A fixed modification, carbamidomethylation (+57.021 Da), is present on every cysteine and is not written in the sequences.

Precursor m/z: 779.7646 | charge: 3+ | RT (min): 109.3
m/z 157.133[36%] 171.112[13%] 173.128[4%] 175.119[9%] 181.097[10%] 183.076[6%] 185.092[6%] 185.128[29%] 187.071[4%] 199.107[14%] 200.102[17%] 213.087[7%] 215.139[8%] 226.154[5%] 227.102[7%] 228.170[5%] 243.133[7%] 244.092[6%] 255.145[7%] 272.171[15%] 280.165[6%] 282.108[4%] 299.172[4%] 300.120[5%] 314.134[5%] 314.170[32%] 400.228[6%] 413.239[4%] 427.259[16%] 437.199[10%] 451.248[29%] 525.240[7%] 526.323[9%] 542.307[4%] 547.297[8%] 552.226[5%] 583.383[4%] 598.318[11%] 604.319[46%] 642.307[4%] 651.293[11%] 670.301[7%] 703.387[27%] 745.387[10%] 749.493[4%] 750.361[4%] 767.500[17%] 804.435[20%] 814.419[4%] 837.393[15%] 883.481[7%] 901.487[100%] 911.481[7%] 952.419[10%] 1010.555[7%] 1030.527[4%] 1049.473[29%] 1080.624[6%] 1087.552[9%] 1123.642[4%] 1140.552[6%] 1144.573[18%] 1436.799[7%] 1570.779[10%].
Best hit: AIEIVKLPESLGGEPTVGFQPR
Chance of being right: 99%
Monoisotopic mass: 2336.2740 Da
Precursor error: -0.9 ppm
Bonds covered: 17 of 21
From protein: LexA repressor (lexA, Q5LRH4)
Measured neutral mass: 2336.272 Da
Order not shown by the fragments: A1-I2, K6-L7, P8-S10
Peaks accounted for:
- 157.133: a_2
- 171.112: internal-LG
- 175.119: y_1
- 181.097: internal-PT-H2O
- 185.128: b_2
- 187.071: internal-GE
- 199.107: internal-PT
- 215.139: internal-IE-CO
- 227.102: internal-PE
- 228.170: internal-VK
- 243.133: internal-IE
- 244.092: internal-GGE
- 255.145: y_2-NH3
- 272.171: y_2
- 314.134: internal-PES
- 314.170: b_3
- 400.228: y_3
- 427.259: b_4
- 451.248: y_8(2+)
- 526.323: b_5
- 547.297: y_4
- 604.319: y_5
- 703.387: y_6
- 749.493: b_7-H2O
- 767.500: b_7
- 804.435: y_7
- 883.481: y_8-H2O
- 901.487: y_8
- 1030.527: y_9
- 1080.624: b_10
- 1087.552: y_10
- 1144.573: y_11
- 1436.799: b_14
- 1570.779: y_15

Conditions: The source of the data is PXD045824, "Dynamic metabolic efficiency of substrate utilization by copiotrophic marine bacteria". Organisms in this study: Alteromonas macleodii and Ruegeria pomeroyi DSS-3. Recorded for this sample: strain: DSS-3; material: cells; medium: glucose + acetate. Enzymatic digestion was performed using trypsin. The instrument in this experiment was Orbitrap Fusion.